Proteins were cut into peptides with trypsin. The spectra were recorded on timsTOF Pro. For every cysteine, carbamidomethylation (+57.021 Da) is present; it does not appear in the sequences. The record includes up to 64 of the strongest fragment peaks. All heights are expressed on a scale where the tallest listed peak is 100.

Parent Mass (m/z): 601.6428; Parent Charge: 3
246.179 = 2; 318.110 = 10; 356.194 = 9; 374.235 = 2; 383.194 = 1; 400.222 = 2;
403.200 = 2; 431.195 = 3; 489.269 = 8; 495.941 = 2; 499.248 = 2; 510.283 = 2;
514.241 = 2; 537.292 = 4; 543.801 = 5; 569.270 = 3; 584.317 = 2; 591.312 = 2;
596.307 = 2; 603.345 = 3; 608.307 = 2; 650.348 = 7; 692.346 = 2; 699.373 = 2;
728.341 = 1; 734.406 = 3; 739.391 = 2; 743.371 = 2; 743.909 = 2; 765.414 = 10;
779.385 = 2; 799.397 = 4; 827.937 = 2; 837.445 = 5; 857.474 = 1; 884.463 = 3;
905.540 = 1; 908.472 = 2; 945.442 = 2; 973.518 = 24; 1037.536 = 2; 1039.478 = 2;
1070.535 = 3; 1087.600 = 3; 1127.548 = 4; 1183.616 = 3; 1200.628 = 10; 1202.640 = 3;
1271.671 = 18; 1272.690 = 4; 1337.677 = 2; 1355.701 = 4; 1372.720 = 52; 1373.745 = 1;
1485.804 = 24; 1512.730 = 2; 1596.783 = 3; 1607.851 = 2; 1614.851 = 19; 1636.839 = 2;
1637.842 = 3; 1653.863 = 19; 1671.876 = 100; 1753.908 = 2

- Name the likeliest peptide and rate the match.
  MGELTANLHAYIDQVK (confidence 0.99)

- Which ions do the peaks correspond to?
  y2 at 246.179; b3 at 318.110; y3 at 374.235; a4 at 403.200; b4 at 431.195; y4 at 489.269; y13³⁺ at 495.941; b5-H2O at 514.241; y9²⁺ at 543.801; y13-H2O²⁺ at 734.406; y6 at 765.414; b14²⁺ at 779.385; y15-NH3²⁺ at 827.937; y8 at 973.518; y10-NH3 at 1183.616; y10 at 1200.628; y11 at 1271.671; y12-NH3 at 1355.701; y12 at 1372.720; y13 at 1485.804; y14 at 1614.851; y15-H2O at 1653.863; y15 at 1671.876